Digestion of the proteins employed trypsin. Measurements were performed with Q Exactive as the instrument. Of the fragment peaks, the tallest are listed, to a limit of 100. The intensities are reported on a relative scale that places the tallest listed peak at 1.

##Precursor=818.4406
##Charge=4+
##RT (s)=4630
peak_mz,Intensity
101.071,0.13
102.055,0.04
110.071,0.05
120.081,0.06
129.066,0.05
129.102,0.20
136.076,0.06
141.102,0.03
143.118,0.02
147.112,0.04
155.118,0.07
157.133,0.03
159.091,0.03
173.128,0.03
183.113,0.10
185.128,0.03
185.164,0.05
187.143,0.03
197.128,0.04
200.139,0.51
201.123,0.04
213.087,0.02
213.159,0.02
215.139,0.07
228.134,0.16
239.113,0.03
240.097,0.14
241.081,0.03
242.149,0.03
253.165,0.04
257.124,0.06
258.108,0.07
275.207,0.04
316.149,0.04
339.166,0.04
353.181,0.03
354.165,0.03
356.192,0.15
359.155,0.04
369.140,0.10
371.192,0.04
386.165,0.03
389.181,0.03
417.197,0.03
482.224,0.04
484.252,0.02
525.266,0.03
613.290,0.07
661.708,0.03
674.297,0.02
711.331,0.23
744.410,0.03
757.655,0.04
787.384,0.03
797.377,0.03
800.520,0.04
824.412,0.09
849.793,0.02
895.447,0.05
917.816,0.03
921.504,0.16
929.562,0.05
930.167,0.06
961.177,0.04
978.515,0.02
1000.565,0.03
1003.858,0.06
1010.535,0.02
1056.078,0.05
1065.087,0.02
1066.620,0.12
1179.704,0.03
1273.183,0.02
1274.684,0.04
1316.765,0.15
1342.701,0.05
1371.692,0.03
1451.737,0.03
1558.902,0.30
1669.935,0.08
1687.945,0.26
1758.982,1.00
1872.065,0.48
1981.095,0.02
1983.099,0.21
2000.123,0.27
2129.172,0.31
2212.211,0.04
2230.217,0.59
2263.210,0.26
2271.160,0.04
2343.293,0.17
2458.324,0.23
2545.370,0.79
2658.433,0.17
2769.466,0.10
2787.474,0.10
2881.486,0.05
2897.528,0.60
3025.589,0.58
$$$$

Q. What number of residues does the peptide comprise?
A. 28 amino acid residues.

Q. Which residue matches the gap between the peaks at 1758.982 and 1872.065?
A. They sit 113.083 apart, and that matches leucine or isoleucine (L/I) (residue mass 113.084).

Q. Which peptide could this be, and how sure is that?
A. NLQQEISDLTEQIAEGGKHIHELEK[+42.0106]IKK
Est. probability: 95%
Next best: none found

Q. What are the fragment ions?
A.
Q immonium 101.071
E immonium 102.055
H immonium 110.071
y(1)-H2O 129.102
K(ac) immonium 143.118
y(1) 147.112
internal IA-CO 157.133
internal IS-CO 173.128
internal IS-H2O 183.113
internal IA 185.128
internal LT-CO 187.143
internal LT-H2O 197.128
a(2) 200.139
internal IS 201.123
internal LT 215.139
b(2) 228.134
internal QE-H2O 240.097
internal LQ 242.149
internal QQ 257.124
internal QE 258.108
y(2) 275.207
internal ISD 316.149
b(3)-NH3 339.166
internal QEI-H2O 353.181
b(3) 356.192
internal TEQ 359.155
internal QEI 371.192
internal QQE 386.165
internal SDLT 417.197
b(4) 484.252
b(5) 613.290
y(6) 800.520
b(22)+++ 824.412
y(7) 929.562
y(17)++ 1000.565
y(18)-H2O++ 1056.078
y(18)++ 1065.087
y(8) 1066.620
y(9) 1179.704
y(22)++ 1273.183
y(10) 1316.765
y(13) 1558.902
y(14)-H2O 1669.935
y(14) 1687.945
y(15) 1758.982
y(16) 1872.065
y(17)-NH3 1983.099
y(17) 2000.123
y(18) 2129.172
y(19)-H2O 2212.211
y(19) 2230.217
y(20) 2343.293
y(21) 2458.324
y(22) 2545.370
y(23) 2658.433
y(24)-H2O 2769.466
y(24) 2787.474
y(25)-H2O 2897.528
y(26)-H2O 3025.589

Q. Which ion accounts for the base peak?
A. Peak m/z 1758.982 -> y(15): the last 15 residues (AEGGKHIHELEKIKK), charge 1+.

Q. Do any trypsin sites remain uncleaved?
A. Missed after K18 and K27; count 2.